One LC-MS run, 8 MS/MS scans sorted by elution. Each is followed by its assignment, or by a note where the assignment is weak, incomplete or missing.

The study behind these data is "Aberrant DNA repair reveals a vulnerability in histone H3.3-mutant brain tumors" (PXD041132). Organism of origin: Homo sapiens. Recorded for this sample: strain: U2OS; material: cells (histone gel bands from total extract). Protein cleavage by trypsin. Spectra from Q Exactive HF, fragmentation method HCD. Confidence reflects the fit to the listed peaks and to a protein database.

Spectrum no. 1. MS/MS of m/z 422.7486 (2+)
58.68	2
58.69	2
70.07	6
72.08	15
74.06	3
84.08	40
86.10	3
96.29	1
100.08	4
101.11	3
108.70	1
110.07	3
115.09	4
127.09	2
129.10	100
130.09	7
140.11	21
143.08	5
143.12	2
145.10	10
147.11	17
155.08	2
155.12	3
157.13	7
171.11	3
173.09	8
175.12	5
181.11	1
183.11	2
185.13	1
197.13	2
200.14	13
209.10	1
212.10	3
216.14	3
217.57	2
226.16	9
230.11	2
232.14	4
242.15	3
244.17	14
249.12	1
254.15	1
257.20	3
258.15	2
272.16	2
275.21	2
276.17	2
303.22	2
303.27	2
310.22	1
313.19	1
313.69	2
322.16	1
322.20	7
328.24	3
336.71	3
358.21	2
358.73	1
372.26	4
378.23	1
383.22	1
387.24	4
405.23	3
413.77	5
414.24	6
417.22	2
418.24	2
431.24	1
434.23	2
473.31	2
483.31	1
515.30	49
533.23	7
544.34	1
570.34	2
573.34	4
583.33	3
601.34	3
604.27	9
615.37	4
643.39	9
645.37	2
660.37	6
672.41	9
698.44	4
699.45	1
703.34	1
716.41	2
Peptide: ATGAATPKK
Estimated probability: 85%
Also possible: none in contention
Ions assigned:
147.11: y1
275.21: y2
372.26: y3
473.31: y4
544.34: y5
615.37: y6
672.41: y7
336.71: y7 2+
387.24: y8 2+
173.09: b2
230.11: b3
129.10: y1-H2O
130.09: y1-NH3
257.20: y2-H2O
378.23: y8-H2O 2+
155.08: b2-H2O
212.10: b3-H2O
145.10: a2
70.07: Imm-P
74.06: Imm-T
84.08: Imm-K-NH3
101.11: Imm-K

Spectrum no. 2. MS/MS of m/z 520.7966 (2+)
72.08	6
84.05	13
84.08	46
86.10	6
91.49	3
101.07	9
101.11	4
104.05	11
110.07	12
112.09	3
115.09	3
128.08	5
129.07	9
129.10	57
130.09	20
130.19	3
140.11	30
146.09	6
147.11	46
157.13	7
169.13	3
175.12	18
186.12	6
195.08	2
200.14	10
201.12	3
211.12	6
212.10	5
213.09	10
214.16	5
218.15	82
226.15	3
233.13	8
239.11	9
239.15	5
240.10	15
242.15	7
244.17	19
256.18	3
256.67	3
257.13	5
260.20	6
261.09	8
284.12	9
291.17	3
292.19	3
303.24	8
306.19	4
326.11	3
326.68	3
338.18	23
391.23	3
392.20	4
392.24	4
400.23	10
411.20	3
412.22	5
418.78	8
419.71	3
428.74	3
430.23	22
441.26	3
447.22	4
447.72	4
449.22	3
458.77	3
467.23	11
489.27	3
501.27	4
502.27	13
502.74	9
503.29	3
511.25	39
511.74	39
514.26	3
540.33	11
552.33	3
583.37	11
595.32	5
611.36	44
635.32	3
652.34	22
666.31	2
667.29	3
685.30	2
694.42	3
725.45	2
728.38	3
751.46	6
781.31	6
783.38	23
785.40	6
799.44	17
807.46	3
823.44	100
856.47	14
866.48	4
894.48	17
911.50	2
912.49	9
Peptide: K[Propionyl]GPGRPTGSK
Estimated probability: 40%
Also possible: none in contention
Ions assigned:
147.11: y1
291.17: y3
489.27: y5
799.44: y8
400.23: y8 2+
856.47: y9
428.74: y9 2+
242.15: b2
552.33: b5
807.46: b8
894.48: b9
129.10: y1-H2O
130.09: y1-NH3
157.13: a1
214.16: a2
866.48: a9
84.08: Imm-K-NH3
101.11: Imm-K
112.09: Imm-R-NH3

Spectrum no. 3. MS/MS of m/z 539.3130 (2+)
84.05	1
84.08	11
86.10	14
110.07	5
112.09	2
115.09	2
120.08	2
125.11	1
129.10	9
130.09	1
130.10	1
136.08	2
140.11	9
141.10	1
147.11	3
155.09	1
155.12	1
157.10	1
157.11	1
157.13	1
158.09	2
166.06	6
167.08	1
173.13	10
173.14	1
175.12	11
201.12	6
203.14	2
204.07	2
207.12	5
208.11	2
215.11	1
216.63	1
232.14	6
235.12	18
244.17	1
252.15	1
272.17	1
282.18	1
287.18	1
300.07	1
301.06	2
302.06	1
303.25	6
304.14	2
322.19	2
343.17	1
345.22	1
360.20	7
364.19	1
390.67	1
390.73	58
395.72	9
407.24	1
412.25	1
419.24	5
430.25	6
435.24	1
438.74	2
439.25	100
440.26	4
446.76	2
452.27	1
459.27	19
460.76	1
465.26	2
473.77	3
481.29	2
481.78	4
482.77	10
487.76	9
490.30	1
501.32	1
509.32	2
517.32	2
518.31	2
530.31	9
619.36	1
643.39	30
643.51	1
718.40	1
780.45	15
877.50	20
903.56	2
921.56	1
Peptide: LSPHK[Propionyl]VQGR
Estimated probability: 90%
Also possible: none in contention
Ions assigned:
175.12: y1
232.14: y2
360.20: y3
459.27: y4
643.39: y5
780.45: y6
390.73: y6 2+
877.50: y7
439.25: y7 2+
482.77: y8 2+
201.12: b2
435.24: b4
158.09: y1-NH3
215.11: y2-NH3
343.17: y3-NH3
473.77: y8-H2O 2+
173.13: a2
407.24: a4
530.31: precursor-H2O 2+
207.12: int(PH-CO)
235.12: int(PH)
412.25: int(K[Propionyl]VQ)
419.24: int(PHK[Propionyl])
518.31: int(PHK[Propionyl]V)
84.05: Imm-Q-NH3
86.10: Imm-L/I
110.07: Imm-H
112.09: Imm-R-NH3

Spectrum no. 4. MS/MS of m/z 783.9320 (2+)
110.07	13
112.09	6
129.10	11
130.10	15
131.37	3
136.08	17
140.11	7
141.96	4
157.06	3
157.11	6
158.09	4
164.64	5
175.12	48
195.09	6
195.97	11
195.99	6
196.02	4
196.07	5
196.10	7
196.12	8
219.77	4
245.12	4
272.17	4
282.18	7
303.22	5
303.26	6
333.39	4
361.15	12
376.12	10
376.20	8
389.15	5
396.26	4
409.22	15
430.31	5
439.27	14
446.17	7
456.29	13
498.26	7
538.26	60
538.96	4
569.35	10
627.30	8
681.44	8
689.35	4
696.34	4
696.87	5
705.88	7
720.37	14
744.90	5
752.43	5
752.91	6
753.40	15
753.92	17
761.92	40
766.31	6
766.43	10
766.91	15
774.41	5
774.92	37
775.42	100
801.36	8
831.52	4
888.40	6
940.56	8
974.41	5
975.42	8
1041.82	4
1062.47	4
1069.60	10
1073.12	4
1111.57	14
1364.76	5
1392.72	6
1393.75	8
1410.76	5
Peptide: HGFREGTTPKPK[Propionyl]R
Estimated probability: 85%
Also possible: none in contention
Ions assigned:
175.12: y1
456.29: y3
681.44: y5
940.56: y8
1069.60: y9
195.09: b2
498.26: b4
627.30: b5
1111.57: b10
1392.72: b12
696.87: b12 2+
157.11: y1-H2O
158.09: y1-NH3
439.27: y3-NH3
1364.76: a12
774.92: precursor-H2O 2+
775.42: precursor-NH3 2+
110.07: Imm-H
112.09: Imm-R-NH3

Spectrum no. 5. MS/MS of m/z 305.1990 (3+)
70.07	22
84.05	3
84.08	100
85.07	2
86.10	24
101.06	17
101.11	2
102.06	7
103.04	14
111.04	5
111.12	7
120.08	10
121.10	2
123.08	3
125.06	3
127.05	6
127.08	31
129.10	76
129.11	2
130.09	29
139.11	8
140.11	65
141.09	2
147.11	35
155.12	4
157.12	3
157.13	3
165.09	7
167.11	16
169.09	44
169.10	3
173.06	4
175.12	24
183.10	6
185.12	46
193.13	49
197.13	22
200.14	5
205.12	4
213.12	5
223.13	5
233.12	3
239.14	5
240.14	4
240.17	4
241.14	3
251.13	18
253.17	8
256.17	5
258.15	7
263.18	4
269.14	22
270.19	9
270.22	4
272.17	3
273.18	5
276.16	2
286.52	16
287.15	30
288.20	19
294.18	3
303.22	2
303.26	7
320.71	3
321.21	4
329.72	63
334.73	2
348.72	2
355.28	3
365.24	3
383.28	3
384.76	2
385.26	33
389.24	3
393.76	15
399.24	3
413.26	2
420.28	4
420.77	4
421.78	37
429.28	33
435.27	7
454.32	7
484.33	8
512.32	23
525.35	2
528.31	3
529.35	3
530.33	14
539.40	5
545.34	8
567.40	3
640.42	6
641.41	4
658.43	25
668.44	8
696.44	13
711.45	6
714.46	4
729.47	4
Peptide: AK[Propionyl]LRIEK
Estimated probability: 90%
Also possible: none in contention
Ions assigned:
147.11: y1
276.16: y2
389.24: y3
545.34: y4
273.18: y4 2+
658.43: y5
329.72: y5 2+
421.78: y6 2+
256.17: b2
525.35: b4
263.18: b4 2+
129.10: y1-H2O
130.09: y1-NH3
258.15: y2-H2O
528.31: y4-NH3
640.42: y5-H2O
320.71: y5-H2O 2+
413.26: y6-NH3 2+
239.14: b2-NH3
383.28: int(LRI)
399.24: int(RIE)
454.32: int(K[Propionyl]LR)
512.32: int(LRIE)
567.40: int(K[Propionyl]LRI)
84.05: Imm-E-H2O
84.08: Imm-K-NH3
86.10: Imm-L/I
101.11: Imm-K
102.06: Imm-E
129.11: Imm-R

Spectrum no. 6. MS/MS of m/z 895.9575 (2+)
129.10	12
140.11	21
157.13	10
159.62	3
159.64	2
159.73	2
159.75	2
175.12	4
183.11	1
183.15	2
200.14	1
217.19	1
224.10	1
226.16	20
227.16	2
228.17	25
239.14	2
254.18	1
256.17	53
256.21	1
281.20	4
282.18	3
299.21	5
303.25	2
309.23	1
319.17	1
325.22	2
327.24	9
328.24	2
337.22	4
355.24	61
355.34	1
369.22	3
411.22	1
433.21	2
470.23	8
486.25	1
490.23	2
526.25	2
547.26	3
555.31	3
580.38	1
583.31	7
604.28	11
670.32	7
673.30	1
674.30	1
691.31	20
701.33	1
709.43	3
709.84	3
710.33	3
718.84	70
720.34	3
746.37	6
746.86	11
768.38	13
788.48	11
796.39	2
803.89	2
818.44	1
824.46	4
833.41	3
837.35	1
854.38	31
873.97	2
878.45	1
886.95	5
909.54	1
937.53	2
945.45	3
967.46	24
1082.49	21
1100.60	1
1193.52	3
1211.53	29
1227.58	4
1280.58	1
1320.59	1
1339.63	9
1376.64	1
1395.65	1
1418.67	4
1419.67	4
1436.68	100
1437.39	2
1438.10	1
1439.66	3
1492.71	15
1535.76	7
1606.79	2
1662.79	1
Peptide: unidentified

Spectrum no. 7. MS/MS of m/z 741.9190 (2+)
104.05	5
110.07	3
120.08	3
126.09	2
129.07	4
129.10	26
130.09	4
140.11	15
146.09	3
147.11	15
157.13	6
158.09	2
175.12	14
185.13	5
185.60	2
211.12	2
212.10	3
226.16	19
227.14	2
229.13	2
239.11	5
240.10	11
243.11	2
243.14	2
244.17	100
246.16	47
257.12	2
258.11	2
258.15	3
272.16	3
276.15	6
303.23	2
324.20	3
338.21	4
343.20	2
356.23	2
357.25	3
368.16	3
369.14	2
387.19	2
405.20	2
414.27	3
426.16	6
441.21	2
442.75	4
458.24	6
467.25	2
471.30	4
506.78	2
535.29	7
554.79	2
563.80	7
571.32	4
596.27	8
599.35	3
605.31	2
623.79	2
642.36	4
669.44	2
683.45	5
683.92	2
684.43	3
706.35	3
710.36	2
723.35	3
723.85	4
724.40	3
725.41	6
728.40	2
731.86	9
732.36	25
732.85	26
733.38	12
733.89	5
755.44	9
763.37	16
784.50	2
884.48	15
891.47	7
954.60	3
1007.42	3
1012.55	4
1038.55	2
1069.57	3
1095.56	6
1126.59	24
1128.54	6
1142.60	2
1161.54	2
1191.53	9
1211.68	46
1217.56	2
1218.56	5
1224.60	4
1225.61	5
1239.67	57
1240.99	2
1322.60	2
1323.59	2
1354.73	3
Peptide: K[Propionyl]RTEALEQGGLPK
Estimated probability: 85%
Also possible: none in contention
Ions assigned:
147.11: y1
244.17: y2
357.25: y3
414.27: y4
471.30: y5
599.35: y6
728.40: y7
1142.60: y11
571.32: b4
642.36: b5
755.44: b6
884.48: b7
442.75: b7 2+
1012.55: b8
506.78: b8 2+
1069.57: b9
535.29: b9 2+
1126.59: b10
563.80: b10 2+
1239.67: b11
129.10: y1-H2O
130.09: y1-NH3
226.16: y2-H2O
227.14: y2-NH3
324.20: b2-NH3
554.79: b10-H2O 2+
157.13: a1
1211.68: a11
243.11: int(QGG)
458.24: int(RTEA)

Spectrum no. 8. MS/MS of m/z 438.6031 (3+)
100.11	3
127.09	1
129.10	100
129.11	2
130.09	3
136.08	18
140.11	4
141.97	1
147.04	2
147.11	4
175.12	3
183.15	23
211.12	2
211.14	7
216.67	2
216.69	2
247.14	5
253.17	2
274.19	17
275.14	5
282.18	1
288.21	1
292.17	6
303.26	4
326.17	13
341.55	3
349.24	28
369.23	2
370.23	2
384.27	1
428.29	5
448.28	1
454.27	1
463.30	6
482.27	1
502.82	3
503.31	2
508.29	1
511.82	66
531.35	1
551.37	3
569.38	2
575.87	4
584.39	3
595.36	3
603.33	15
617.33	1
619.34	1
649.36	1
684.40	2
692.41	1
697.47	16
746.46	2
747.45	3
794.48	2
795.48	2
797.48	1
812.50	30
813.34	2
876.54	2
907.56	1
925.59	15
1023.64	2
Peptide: YKPLDLRPK[Propionyl]K
Estimated probability: 85%
Also possible: none in contention
Ions assigned:
147.11: y1
428.29: y3
584.39: y4
697.47: y5
349.24: y5 2+
812.50: y6
925.59: y7
463.30: y7 2+
511.82: y8 2+
341.55: y8 3+
575.87: y9 2+
292.17: b2
617.33: b5
129.10: y1-H2O
130.09: y1-NH3
794.48: y6-H2O
795.48: y6-NH3
502.82: y8-H2O 2+
503.31: y8-NH3 2+
275.14: b2-NH3
183.15: int(PL-CO)
211.14: int(PL)
282.18: int(PK[Propionyl])
326.17: int(PLD)
454.27: int(KPLD)
551.37: int(LRPK[Propionyl])
595.36: int(PLDLR)
692.41: int(PLDLRP)
136.08: Imm-Y